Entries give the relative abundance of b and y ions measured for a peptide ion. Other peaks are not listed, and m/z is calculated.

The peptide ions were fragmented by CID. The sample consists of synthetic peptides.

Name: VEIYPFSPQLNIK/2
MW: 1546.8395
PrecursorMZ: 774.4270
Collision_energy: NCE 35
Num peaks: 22
229.118 5 b2
342.202 13 b3
374.240 2 y3
487.324 2 y4
505.266 17 b4
522.298 17 y9++
602.318 1 b5
603.830 21 y10++
660.372 10 y11++
712.435 9 y6
724.893 1 y12++
749.387 3 b6
799.467 6 y7
836.419 5 b7
946.536 4 y8
1043.588 100 y9
1061.530 1 b9
1174.614 3 b10
1206.652 13 y10
1288.657 1 b11
1319.736 4 y11
1401.741 3 b12

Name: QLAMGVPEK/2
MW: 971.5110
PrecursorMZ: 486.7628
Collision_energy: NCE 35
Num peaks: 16
147.113 6 y1
242.150 11 b2
313.187 3 b3
330.673 11 y6++
366.191 14 y7++
373.208 100 y3
422.733 3 y8++
444.228 9 b4
472.277 9 y4
529.298 69 y5
600.317 9 b6
660.339 23 y6
697.370 6 b7
731.376 26 y7
826.413 9 b8
844.460 11 y8

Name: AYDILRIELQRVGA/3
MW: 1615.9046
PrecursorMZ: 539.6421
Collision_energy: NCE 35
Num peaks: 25
235.108 6 b2
322.198 1 y6++
350.135 6 b3
366.706 3 b6++
402.246 2 y4
423.248 3 b7++
443.261 2 y8++
463.219 4 b4
487.769 12 b8++
521.312 15 y9++
530.305 10 y5
576.303 2 b5
577.854 14 y10++
608.340 2 b10++
634.396 17 y11++
643.389 6 y6
686.391 4 b11++
691.909 100 y12++
732.404 1 b6
735.925 7 b12++
764.436 2 b13++
772.431 2 y7
773.441 5 y13++
845.488 1 b7
885.515 1 y8

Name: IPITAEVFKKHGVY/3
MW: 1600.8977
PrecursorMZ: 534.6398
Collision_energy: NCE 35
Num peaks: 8
211.144 8 b2
475.230 4 y4
489.282 12 y8++
589.322 8 y10++
639.846 40 y11++
696.388 72 y12++
710.919 12 b13++
744.914 100 y13++

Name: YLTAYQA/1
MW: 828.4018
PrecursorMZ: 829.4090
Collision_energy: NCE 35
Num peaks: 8
277.155 1 b2
378.202 3 b3
381.177 17 y3
449.239 10 b4
452.214 5 y4
553.262 19 y5
612.303 77 b5
740.361 100 b6

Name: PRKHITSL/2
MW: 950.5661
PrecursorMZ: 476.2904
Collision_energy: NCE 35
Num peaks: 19
219.134 21 y2
254.161 11 b2
260.161 4 b4++
285.666 2 y5++
316.703 13 b5++
320.182 19 y3
349.713 2 y6++
367.227 87 b6++
382.256 62 b3
410.743 100 b7++
427.764 3 y7++
433.266 19 y4
519.315 19 b4
570.325 36 y5
632.399 79 b5
698.420 9 y6
733.447 14 b6
820.479 7 b7
854.521 1 y7

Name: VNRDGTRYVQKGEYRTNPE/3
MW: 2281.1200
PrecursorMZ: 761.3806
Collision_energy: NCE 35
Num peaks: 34
245.113 12 y2
359.156 1 y3
370.220 8 b3
400.212 7 b7++
481.744 4 b8++
485.247 32 b4
531.278 5 b9++
542.268 2 b5
547.267 3 y9++
595.307 9 b10++
611.297 1 y10++
616.305 6 y5
659.355 24 b11++
660.831 7 y11++
687.865 10 b12++
742.362 4 y12++
752.387 24 b13++
779.368 55 y6
820.413 5 y13++
833.918 5 b14++
870.937 3 y14++
899.448 100 y15++
908.411 7 y7
911.969 3 b15++
956.961 23 y16++
962.480 3 b8
965.432 48 y8
1019.514 7 b17++
1061.549 3 b9
1068.041 1 b18++
1093.527 16 y9
1221.586 5 y10
1320.654 3 y11
1483.718 4 y12

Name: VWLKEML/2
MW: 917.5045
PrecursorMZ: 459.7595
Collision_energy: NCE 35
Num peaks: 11
132.102 1 y1
286.155 48 b2
392.185 1 y3
394.212 3 b6++
399.239 5 b3
410.225 4 y6++
520.280 11 y4
633.364 100 y5
656.377 2 b5
787.417 11 b6
819.443 6 y6

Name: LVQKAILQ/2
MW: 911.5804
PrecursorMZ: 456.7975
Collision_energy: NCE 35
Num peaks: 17
147.076 15 y1
213.160 35 b2
235.160 6 b4++
260.160 30 y2
327.221 2 b6++
341.218 12 b3
350.721 22 y6++
373.245 4 y3
383.763 3 b7++
400.255 8 y7++
444.282 6 y4
469.313 2 b4
540.350 5 b5
572.377 17 y5
653.434 37 b6
700.435 100 y6
766.519 45 b7

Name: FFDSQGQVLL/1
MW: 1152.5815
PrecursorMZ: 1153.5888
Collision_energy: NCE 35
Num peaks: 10
410.171 1 b3
625.262 7 b5
657.393 2 y6
682.283 2 b6
744.425 5 y7
810.342 15 b7
859.452 3 y8
909.410 86 b8
1006.520 1 y9
1022.494 100 b9

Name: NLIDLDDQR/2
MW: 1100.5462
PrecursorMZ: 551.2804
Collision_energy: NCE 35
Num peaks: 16
228.134 23 b2
303.178 7 y2
323.661 2 y5++
341.218 43 b3
418.204 5 y3
437.717 4 y7++
456.245 10 b4
494.259 4 y8++
533.231 29 y4
569.329 6 b5
646.315 14 y5
684.356 3 b6
761.342 100 y6
799.383 6 b7
874.427 90 y7
927.442 1 b8